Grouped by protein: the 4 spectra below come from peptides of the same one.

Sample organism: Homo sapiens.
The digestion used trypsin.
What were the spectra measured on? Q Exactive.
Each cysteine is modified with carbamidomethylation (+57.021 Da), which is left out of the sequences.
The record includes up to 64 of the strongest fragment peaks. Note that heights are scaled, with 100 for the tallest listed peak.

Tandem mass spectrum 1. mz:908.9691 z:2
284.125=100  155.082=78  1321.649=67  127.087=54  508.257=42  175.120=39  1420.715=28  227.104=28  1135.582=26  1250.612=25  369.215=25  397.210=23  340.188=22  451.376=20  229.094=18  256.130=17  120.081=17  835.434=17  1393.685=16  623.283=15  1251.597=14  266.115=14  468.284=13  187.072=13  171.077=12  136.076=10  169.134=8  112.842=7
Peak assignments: y1 +R at 175.120, y4 +TTM at 508.257, y5 +D at 623.283, y7 +VL at 835.434, y10 +SNV at 1135.582, y11 +D at 1250.612, y12 +A at 1321.649, y13 +V at 1420.715, b2 +GP at 155.082, b3 +E at 284.125, b4 +L at 397.210, b3-H2O at 266.115, b14-NH3 at 1393.685, a2 at 127.087, a3 at 256.130, a4 at 369.215, int. AD at 187.072, int. PE at 227.104, int. PEL at 340.188
Top hit: GPELVADSNVVLDTTMR (confidence 0.90)

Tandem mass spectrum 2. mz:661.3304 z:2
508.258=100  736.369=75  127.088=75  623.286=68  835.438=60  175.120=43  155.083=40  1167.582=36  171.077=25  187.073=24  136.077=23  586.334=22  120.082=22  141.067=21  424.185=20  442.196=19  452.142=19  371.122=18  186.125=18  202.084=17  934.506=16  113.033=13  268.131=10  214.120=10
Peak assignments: y1 +R at 175.120, y4 +TTM at 508.258, y5 +D at 623.286, y6 +L at 736.369, y7 +V at 835.438, y8 +V at 934.506, b2 +AD at 187.073, b4-NH3 at 371.122, int. NV-CO at 186.125, int. SN at 202.084, int. NV at 214.120
Top hit: ADSNVVLDTTMR (confidence 0.99)

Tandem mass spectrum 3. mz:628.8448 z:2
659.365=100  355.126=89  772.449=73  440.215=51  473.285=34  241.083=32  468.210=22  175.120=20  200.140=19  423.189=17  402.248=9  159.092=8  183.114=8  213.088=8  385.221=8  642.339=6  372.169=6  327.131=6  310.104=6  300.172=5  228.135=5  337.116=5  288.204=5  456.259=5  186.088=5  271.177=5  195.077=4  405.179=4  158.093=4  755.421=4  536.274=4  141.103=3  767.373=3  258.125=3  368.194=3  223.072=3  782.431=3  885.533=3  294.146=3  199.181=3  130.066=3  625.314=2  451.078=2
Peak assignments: y1 +R at 175.120, y2 +L at 288.204, y3 +N at 402.248, y4 +A at 473.285, y5 +W at 659.365, y6 +I at 772.449, y7 +I at 885.533, y1-NH3 at 158.093, y2-NH3 at 271.177, y3-NH3 at 385.221, y4-NH3 at 456.259, y5-NH3 at 642.339, y6-NH3 at 755.421, b2-NH3 at 241.083, b3-NH3 at 355.126, b4-NH3 at 468.210, b6-NH3 at 767.373, int. AN at 186.088, int. NI-CO at 200.140, int. NI at 228.135, int. WA at 258.125, int. IW at 300.172, int. WAN at 372.169, immonium W at 159.092
Top hit: QENIIWANLR (confidence 0.99)

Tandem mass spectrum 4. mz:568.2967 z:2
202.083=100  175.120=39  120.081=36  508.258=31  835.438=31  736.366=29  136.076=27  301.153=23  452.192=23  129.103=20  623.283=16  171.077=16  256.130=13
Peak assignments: y1 +R at 175.120, y4 +TTM at 508.258, y5 +D at 623.283, y6 +L at 736.366, y7 +V at 835.438, b2 +SN at 202.083, b3 +V at 301.153
Top hit: SNVVLDTTMR (confidence 0.99)

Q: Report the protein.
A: Cartilage oligomeric matrix protein (COMP, P49747).

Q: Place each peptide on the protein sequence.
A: GPELVADSNVVLDTTMR (702-718), ADSNVVLDTTMR (707-718), SNVVLDTTMR (709-718), QENIIWANLR (729-738).

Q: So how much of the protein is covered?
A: Of the 757 residues in the protein, the peptides cover 27, or 4%.